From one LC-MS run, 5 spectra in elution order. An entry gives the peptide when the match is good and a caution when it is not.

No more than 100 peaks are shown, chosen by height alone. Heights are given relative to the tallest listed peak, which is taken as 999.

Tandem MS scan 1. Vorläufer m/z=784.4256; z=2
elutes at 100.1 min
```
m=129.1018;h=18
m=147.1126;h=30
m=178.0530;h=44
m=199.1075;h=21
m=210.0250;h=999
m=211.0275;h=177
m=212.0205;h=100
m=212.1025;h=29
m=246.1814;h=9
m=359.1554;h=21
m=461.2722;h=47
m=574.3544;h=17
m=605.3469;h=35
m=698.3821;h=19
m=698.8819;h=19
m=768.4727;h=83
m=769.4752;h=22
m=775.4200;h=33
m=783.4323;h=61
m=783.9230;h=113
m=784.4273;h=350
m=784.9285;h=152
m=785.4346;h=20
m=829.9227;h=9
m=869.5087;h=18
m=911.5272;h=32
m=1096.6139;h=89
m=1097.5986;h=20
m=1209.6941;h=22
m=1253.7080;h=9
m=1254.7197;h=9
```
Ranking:
* TPNPTWTPPASIRK picked at isotope +2, probability 85%
* other, probability 15%
Identified fragments: 147.1126: y1, 768.4727: y7, 869.5087: y8, 1253.7080: y11, 199.1075: b2, 129.1018: y1-H2O, 769.4752: y7 isotope, 1254.7197: y11 isotope

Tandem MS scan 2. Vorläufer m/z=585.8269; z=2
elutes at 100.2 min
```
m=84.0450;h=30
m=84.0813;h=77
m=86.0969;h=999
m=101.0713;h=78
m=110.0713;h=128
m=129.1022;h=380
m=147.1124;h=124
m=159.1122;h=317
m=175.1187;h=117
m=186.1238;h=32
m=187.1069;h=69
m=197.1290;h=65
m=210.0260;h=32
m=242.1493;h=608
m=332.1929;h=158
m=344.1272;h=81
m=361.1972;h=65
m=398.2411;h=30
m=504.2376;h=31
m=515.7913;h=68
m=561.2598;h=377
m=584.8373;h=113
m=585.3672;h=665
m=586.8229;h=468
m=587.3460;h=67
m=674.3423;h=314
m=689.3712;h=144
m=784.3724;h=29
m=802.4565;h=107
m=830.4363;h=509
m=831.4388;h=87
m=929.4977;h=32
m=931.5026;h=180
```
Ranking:
* GAIVGVIGGN(deam)GAGK, probability 98%
Identified fragments: 147.1124: y1, 332.1929: y4, 504.2376: y6, 561.2598: y7, 674.3423: y8, 830.4363: y10, 929.4977: y11, 242.1493: b3, 398.2411: b5, 129.1022: y1-H2O, 186.1238: y2-H2O, 187.1069: y2-NH3, 101.0713: a2, 84.0813: K-NH3 immonium, 86.0969: L/I immonium, 831.4388: y10 isotope

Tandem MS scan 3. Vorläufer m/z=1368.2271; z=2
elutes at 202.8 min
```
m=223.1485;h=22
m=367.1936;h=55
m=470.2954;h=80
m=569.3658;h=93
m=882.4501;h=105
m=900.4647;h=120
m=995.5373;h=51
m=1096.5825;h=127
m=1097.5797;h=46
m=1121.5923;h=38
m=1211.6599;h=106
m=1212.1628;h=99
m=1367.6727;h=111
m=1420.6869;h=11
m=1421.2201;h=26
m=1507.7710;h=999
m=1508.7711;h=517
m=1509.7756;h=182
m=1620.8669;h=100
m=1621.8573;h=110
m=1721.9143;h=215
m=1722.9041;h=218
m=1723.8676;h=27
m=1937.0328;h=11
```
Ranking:
* TALLAVDDTITLPTSTGAAQTVNLYGK picked at isotope +1, probability 90%
Identified fragments: 367.1936: y3, 1121.5923: y11, 1507.7710: y15, 1620.8669: y16, 1721.9143: y17, 470.2954: b5, 569.3658: b6, 900.4647: b9, 882.4501: b9-H2O, 995.5373: b10-H2O, 1096.5825: b11-H2O, 1097.5797: b11-H2O isotope, 1508.7711: y15 isotope, 1509.7756: y15 2nd isotope, 1621.8573: y16 isotope, 1722.9041: y17 isotope

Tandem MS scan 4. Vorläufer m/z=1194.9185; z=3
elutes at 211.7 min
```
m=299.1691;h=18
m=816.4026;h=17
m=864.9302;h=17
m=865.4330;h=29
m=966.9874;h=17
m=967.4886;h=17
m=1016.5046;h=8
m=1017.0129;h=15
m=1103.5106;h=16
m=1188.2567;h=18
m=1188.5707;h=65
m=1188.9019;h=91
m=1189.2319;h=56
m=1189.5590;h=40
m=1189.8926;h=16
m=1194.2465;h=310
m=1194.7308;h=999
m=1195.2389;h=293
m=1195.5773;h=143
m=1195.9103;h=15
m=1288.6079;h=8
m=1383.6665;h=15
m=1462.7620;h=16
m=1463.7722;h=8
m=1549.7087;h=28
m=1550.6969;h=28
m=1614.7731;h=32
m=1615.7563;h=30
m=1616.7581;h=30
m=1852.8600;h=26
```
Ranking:
* VRLGAYIGEGTTIMHEGFVNFNAGTEGPGMIEGR picked at isotope +2, probability 60%
* other, probability 40%
Identified fragments: 816.4026: y8, 1103.5106: y11, 1288.6079: y13, 1549.7087: y15, 1852.8600: y18, 1462.7620: b14, 864.9302: b16++, 966.9874: b18++, 1016.5046: b19++, 1188.2567: p-H2O+++, 1188.5707: p-NH3+++, 1194.2465: p+++, 865.4330: b16++ isotope, 967.4886: b18++ isotope, 1017.0129: b19++ isotope, 1188.9019: p-NH3+++ isotope, 1189.2319: p-NH3+++ 2nd isotope, 1189.5590: p-NH3+++ 3rd isotope, 1463.7722: b14 isotope

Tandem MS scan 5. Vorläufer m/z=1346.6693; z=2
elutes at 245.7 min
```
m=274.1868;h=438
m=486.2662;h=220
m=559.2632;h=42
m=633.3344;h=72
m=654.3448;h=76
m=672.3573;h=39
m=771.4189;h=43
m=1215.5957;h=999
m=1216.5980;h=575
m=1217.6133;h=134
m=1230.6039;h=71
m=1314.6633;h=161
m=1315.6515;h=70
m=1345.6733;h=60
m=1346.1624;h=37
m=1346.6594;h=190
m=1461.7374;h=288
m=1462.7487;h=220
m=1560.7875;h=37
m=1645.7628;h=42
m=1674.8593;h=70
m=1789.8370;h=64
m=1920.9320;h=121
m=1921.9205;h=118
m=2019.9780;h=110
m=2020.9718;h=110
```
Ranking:
* ASITGEIVMDNVFVPEENIFPDVR picked at isotope +1, probability 90%
Identified fragments: 274.1868: y2, 486.2662: y4, 633.3344: y5, 1215.5957: y10, 1314.6633: y11, 1461.7374: y12, 1560.7875: y13, 1674.8593: y14, 1920.9320: y16, 2019.9780: y17, 559.2632: b6, 672.3573: b7, 771.4189: b8, 1230.6039: b12, 654.3448: b7-H2O, 1346.1624: p++, 1216.5980: y10 isotope, 1346.6594: p++ isotope, 1462.7487: y12 isotope, 1921.9205: y16 isotope, 2020.9718: y17 isotope

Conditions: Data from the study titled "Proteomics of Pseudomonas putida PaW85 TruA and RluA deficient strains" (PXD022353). Sample from Pseudomonas putida KT2440. Sample details: strain: PaW85 (KT2440 isogenic); material: whole cells; genotype: truA deletion; medium: M9 glucose + casamino acids; time: mid-log phase. Cleavage enzyme: trypsin. Recorded on LTQ Orbitrap XL.